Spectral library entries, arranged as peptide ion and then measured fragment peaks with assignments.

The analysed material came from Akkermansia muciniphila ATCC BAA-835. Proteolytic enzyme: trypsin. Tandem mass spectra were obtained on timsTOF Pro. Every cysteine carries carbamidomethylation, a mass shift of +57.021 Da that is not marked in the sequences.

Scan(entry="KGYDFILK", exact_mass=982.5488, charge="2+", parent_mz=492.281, peaks={983.55: (999, "p"), 855.46: (400, "y7"), 966.53: 380, 724.36: (349, "b6"), 611.28: (251, "b5"), 696.37: (169, "a6"), 594.25: (136, "b5-NH3"), 464.21: (108, "b4"), 798.44: (106, "y6"), 837.44: (104, "b7"), 483.18: (101, "int. GYDF"), 336.12: (100, "int. GYD"), 260.20: (94, "y2"), 596.27: 93, 520.35: (86, "y4"), 447.19: (73, "b4-NH3"), 635.38: (69, "y5"), 455.19: 68, 566.26: 63, 418.21: 60, 568.27: 59, 707.34: (57, "b6-NH3"), 426.16: (54, "int. YDF"), 583.29: (54, "a5"), 809.45: (45, "a7"), 446.20: (41, "b4-H2O"), 679.34: 39, 593.27: (37, "b5-H2O"), 349.19: (36, "b3"), 709.35: 26, 577.30: 25, 855.43: 24, 539.25: (24, "int. YDFI"), 373.28: (24, "y3"), 820.42: (24, "b7-NH3"), 551.25: 23, 376.19: (22, "int. DFI"), 706.35: (21, "b6-H2O"), 336.13: 19, 404.18: 19, 791.43: 18, 263.10: (17, "int. DF"), 865.44: 17, 496.25: 16, 948.50: 16, 922.53: 16, 681.36: 14, 511.25: 13, 242.19: (13, "y2-H2O"), 279.10: (12, "int. YD"), 664.33: 12, 983.61: 12, 639.28: 11, 331.18: (11, "b3-H2O"), 820.44: 11, 546.29: 10, 261.16: (10, "int. FI"), 578.26: 10})
ID confidence: 99%

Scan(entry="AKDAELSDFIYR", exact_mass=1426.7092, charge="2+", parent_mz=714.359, peaks={1427.71: (999, "p"), 800.39: (90, "y6"), 913.47: (72, "y7"), 628.33: (51, "b6"), 1409.70: 50, 598.33: (50, "y4"), 515.24: (46, "b5"), 1228.59: (41, "y10"), 315.17: (36, "b3"), 679.34: 30, 1042.51: (28, "y8"), 1113.55: (22, "y9"), 386.20: (18, "b4"), 678.85: (17, "y11^2"), 830.38: (16, "b8"), 343.16: 16, 697.34: (15, "b7-H2O"), 696.84: 13, 338.18: (12, "y2"), 600.33: (10, "a6"), 610.32: (10, "b6-H2O")})
ID confidence: 99%

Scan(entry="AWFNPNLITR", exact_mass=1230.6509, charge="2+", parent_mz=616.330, peaks={713.43: (999, "y6"), 827.47: (590, "y7"), 974.54: (374, "y8"), 258.12: (346, "b2"), 405.19: (301, "b3"), 596.32: 237, 1186.63: 189, 1213.62: 165, 755.44: 160, 684.40: 152, 1232.63: 152, 607.32: 133, 966.50: 111, 357.22: (106, "y6^2"), 519.23: (104, "b4"), 828.44: 102, 555.36: 99, 837.46: 90, 885.47: 83, 810.44: (82, "y7-NH3"), 343.17: 79, 414.24: (77, "y7^2"), 577.29: 76, 555.35: 70, 230.13: (70, "a2"), 474.21: 66, 397.21: 63, 414.74: 62, 288.14: 61, 387.15: 57, 567.29: 56, 325.19: (55, "int. PNL"), 262.12: 54, 531.79: 54, 858.50: 54, 470.74: 53, 602.33: 53, 239.12: 51, 262.02: 50, 389.25: 50, 552.95: 49, 593.79: 49, 494.29: 47, 783.34: 47, 405.73: (46, "y7-NH3^2"), 223.14: 45, 401.73: 44, 369.70: 43, 572.30: (43, "y9-NH3^2"), 778.47: 43, 575.79: 41, 344.18: 41, 400.23: 40, 413.20: 40, 545.21: 39, 504.76: 38, 242.15: 38, 789.32: 38, 276.17: (38, "y2"), 412.24: 38, 417.27: 38, 934.46: 38, 419.23: 37, 598.82: 37})
ID confidence: 99%

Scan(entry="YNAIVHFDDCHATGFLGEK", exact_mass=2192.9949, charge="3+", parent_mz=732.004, peaks={2194.00: (999, "p"), 2175.98: 56, 2030.93: (50, "y18"), 1633.70: (39, "y14"), 1916.89: (38, "y17"), 1845.85: (37, "y16"), 866.89: (30, "y15^2"), 1119.52: (28, "y10"), 817.85: 27, 822.43: (25, "y8"), 1443.60: (24, "b12"), 959.45: 22, 2193.08: 21, 1496.64: (21, "y13"), 751.40: (21, "y7"), 1234.55: (20, "y11"), 349.15: (17, "b3"), 650.35: (15, "y6"), 462.23: (15, "b4"), 278.11: (14, "b2"), 2047.89: (14, "b18"), 349.16: 12, 2041.91: 12})
ID confidence: 99%

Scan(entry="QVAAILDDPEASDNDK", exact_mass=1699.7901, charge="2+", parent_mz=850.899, peaks={1699.79: 999, 1682.78: 446, 1218.51: (161, "y11"), 875.37: (144, "y8"), 1105.43: (144, "y10"), 1698.71: 138, 370.21: (130, "b4"), 353.18: (113, "b4-NH3"), 483.29: (108, "b5"), 596.37: (98, "b6"), 466.27: (74, "b5-NH3"), 990.40: (52, "y9"), 853.36: 40, 578.24: (38, "y5"), 826.43: (38, "b8"), 1685.71: 33, 299.17: (31, "b3"), 353.17: 28, 711.40: (27, "b7"), 352.20: (27, "b4-H2O"), 579.35: (27, "b6-NH3"), 1473.67: (26, "y14"), 1705.84: 26, 808.40: 25, 649.27: (25, "y6"), 1701.91: 24, 1331.60: (23, "y12"), 1702.60: 22, 1473.68: 21, 1664.76: 21, 438.27: 20, 1698.57: 20, 736.33: 17, 503.25: 16, 455.29: 15, 1697.58: 14, 1402.64: (14, "y13"), 211.10: 14, 497.31: 13, 842.37: 13, 694.38: (12, "b7-NH3"), 821.38: 12, 816.38: 11, 826.40: 11, 666.31: (11, "y12^2"), 285.16: 10, 844.41: 10, 281.16: (10, "b3-H2O")})
ID confidence: 99%

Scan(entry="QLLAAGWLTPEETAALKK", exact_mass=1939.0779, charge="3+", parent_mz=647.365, peaks={986.55: (999, "y9"), 1443.78: (325, "y13"), 722.39: (290, "y13^2"), 1087.60: (239, "y10"), 1923.07: 236, 1585.85: (234, "y15"), 1514.82: (224, "y14"), 740.41: (216, "b7"), 1698.93: (201, "y16"), 641.36: (178, "p-H2O^3"), 338.21: (163, "b3-NH3"), 1940.08: (139, "p"), 936.53: (123, "b9-H2O"), 1425.78: (120, "y13-H2O"), 409.24: (118, "b4-NH3"), 793.43: (118, "y15^2"), 760.45: (109, "y7"), 1386.75: (102, "y12"), 1904.05: 100, 1200.68: (99, "y11"), 853.49: (98, "b8"), 836.47: (84, "b8-NH3"), 631.41: (82, "y6"), 1496.81: (65, "y14-H2O"), 890.50: 64, 589.27: 61, 889.49: (61, "y8"), 468.77: 59, 1293.60: 58, 954.53: (56, "b9"), 554.33: (56, "b6"), 712.41: (56, "a7"), 599.27: (55, "int. PEETAA"), 612.35: 55, 600.31: 55, 480.28: (52, "b5-NH3"), 536.32: (52, "b6-H2O"), 355.23: (50, "b3"), 537.30: (48, "b6-NH3"), 936.52: 43, 458.24: (40, "int. GWLT"), 1200.67: 38, 600.34: 37, 1812.02: (37, "y17"), 986.51: 36, 479.29: (36, "b5-H2O"), 499.26: 36, 529.28: 34, 427.75: 34, 581.26: 34, 439.26: 34, 471.27: 32, 358.19: 30, 426.27: (29, "b4"), 1680.93: (29, "y16-H2O"), 497.30: 29, 724.43: 28, 459.33: (27, "y4"), 541.23: 26, 511.26: 26, 835.47: (26, "b8-H2O"), 337.22: (25, "b3-H2O"), 841.47: (24, "y16-NH3^2"), 356.14: (24, "int. PEE")})
ID confidence: 99%